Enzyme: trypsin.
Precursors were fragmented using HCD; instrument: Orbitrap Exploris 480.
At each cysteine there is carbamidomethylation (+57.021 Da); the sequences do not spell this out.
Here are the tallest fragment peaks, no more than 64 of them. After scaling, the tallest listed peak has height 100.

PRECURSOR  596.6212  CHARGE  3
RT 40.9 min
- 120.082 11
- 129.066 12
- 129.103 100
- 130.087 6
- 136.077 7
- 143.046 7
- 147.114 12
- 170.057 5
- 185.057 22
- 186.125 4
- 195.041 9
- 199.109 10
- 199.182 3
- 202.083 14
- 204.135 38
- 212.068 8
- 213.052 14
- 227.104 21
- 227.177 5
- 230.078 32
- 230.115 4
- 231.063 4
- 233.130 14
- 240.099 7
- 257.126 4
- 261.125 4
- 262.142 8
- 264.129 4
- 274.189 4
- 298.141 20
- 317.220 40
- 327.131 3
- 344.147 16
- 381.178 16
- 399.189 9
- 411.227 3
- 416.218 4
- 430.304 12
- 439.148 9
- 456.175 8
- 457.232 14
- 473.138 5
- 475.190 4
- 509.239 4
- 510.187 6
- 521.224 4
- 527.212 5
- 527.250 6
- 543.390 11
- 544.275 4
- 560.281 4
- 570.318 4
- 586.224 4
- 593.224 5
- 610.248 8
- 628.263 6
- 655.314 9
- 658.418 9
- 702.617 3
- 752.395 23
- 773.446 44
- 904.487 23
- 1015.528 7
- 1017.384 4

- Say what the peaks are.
  y1-H2O+ (129.103), y1-NH3+ (130.087), y1+ (147.114), y2-H2O+ (186.125), internal PE-CO (199.109), internal LI-CO (199.182), a2+ (202.083), y2+ (204.135), b2-H2O+ (212.068), b2-NH3+ (213.052), internal PE (227.104), internal LI (227.177), b2+ (230.078), internal TQ (230.115), internal N[+0.9840]D (231.063), internal QQ (257.126), internal PEA (298.141), y3+ (317.220), b3+ (327.131), internal N[+0.9840]DL (344.147), internal PEAT (399.189), y4+ (430.304), b4-NH3+ (439.148), b4+ (456.175), internal N[+0.9840]DLI (457.232), internal MN[+0.9840]DL (475.190), b5-NH3+ (510.187), b5+ (527.212), internal PEATQ (527.250), y5+ (543.390), b6-H2O+ (610.248), b6+ (628.263), y6+ (658.418), y7+ (773.446), y8+ (904.487), y9-NH3+ (1015.528)

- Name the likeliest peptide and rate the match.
    DNPEATQQMN[+0.9840]DLIIGK | very high, 99%

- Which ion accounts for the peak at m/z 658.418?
  It is y6+ at m/z 658.418: the last 6 residues (DLIIGK), charge 1+.

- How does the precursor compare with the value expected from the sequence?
  Theoretical m/z = 596.6209, thus error = +0.6 ppm.